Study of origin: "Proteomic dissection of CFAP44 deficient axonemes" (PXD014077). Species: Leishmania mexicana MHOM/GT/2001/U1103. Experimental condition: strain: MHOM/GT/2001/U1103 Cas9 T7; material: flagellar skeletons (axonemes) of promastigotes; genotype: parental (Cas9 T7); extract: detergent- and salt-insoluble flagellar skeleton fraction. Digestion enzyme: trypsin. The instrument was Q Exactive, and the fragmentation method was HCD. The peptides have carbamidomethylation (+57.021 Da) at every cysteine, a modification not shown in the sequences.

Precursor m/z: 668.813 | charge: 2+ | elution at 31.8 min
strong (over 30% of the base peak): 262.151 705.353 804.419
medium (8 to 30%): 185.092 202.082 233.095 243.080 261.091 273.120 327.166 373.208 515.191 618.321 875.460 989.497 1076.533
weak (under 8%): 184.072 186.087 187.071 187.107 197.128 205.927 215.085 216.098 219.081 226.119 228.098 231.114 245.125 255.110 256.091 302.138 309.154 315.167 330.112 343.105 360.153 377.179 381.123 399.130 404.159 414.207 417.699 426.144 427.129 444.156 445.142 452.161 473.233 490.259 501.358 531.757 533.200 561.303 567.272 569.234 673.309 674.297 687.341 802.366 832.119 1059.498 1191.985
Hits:
- EMSNAVSGAIDSR - almost certain, 99%
Mods: none | Elemental formula: C52H89N17O22S | Share of listed intensity explained: 83% | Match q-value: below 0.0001 | Measured neutral mass: 1335.611 Da | Residues whose order the peaks leave open: E1-M2, S12-R13
Ions assigned:
262.151: y2 +SR
377.179: y3 +D
490.259: y4 +I
561.303: y5 +A
618.321: y6 +G
705.353: y7 +S
804.419: y8 +V
875.460: y9 +A
989.497: y10 +N
1076.533: y11 +S
261.091: b2 +EM
533.200: b5 +SNA
245.125: y2-17
360.153: y3-17
473.233: y4-17
687.341: y7-18
1059.498: y11-17
243.080: b2-18
330.112: b3-18
444.156: b4-18
445.142: b4-17
515.191: b5-18
233.095: a2
184.072: int. SN-18
186.087: int. NA
187.107: int. VS
202.082: int. SN
216.098: int. SGA
219.081: int. MS
255.110: int. SNA-18
273.120: int. SNA
315.167: int. AVSG
404.159: int. MSNA